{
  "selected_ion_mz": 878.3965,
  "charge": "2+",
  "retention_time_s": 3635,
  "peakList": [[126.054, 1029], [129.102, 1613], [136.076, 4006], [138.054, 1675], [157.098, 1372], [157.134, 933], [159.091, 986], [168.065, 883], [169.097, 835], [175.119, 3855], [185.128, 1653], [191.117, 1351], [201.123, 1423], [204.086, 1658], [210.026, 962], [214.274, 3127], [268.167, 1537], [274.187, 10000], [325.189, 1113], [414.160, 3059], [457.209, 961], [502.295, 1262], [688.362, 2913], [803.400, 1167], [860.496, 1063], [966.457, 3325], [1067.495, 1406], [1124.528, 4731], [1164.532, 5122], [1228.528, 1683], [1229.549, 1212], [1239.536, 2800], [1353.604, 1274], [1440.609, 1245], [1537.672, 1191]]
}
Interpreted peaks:
ion	m/z
imm Y	136.076
y1	175.119
a2	191.117
y2	274.187
int. PSND	414.160
y4	502.295
y6	688.362
y7	803.400
y8	966.457
y9	1067.495
y10	1124.528
y11	1239.536
y12	1353.604
y13	1440.609
y14	1537.672
Best candidate: AFPSNDGTYDADLDVR - 99%
Modifications: none | Chemical formula: C75H110N20O29 | Theoretical neutral mass: 1754.7748 Da | Precursor mass error: +2.1 ppm | Intensity explained: 59% | Protein match: Apple domain-containing protein (DPMN_062230, A0A9D4C9F4) | Measured neutral mass: 1754.778 Da

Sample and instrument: The sample was prepared from Dreissena polymorpha. Digestion of the proteins employed trypsin. Instrument: Q Exactive HF.